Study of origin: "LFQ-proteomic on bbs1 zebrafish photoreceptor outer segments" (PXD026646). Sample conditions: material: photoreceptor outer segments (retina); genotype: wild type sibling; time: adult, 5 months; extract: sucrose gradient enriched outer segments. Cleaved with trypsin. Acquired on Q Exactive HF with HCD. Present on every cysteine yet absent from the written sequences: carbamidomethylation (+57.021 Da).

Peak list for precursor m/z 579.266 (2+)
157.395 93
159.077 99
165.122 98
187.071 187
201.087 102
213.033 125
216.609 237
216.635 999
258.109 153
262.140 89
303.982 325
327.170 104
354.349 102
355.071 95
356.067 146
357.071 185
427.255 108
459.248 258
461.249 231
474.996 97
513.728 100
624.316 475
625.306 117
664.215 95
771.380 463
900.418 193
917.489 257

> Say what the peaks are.
461.249 y4, 624.316 y5, 771.380 y6, 900.418 y7, 187.071 b2, 258.109 b3, 159.077 a2

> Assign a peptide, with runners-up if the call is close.
ADAEFYSAQR 99%

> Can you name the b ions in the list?
b2 and b3.

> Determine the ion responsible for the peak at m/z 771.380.
Ion: y6. m/z: 771.380. Corresponds to the last 6 residues (FYSAQR), charge 1+.